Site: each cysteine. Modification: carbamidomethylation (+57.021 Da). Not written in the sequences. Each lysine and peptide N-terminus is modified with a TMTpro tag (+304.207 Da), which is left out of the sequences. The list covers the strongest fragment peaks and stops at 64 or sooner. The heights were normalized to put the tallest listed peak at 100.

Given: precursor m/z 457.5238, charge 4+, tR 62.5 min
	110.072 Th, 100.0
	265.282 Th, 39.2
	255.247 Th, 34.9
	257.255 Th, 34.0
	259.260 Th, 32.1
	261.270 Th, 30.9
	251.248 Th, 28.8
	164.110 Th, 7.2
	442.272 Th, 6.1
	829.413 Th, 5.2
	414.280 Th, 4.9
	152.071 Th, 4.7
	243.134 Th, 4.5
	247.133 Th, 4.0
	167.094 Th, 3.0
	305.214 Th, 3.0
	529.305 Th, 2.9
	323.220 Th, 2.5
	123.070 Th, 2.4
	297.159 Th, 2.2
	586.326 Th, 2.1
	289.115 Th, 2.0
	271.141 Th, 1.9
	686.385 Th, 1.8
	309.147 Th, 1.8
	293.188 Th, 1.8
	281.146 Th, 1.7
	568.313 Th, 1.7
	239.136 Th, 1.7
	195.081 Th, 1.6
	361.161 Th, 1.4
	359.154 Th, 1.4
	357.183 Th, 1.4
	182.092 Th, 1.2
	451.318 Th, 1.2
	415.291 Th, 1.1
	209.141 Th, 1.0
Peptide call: HSGQDVHVVLK (0.99)
PTMs: only the fixed ones
Chemical formula: C69[13C]14H137N19[15N]4O22
Precursor mass error: +0.1 ppm
Intensity explained: 34%
Source protein: NSFL1 cofactor p47 (Nsfl1c, G3H6Y6)
Protein positions: 177-187
Organism: Cricetulus griseus
Matched peaks:
110.07	Imm-H
305.21	whole tag
414.28	a1
442.27	b1
451.32	y1
529.31	b2
568.31	b3-H2O
586.33	b3
829.41	b5

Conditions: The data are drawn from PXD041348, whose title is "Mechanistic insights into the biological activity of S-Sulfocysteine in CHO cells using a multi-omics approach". The biological material was derived from Cricetulus griseus. Enzyme used for proteolysis: trypsin. MS used: timsTOF Pro.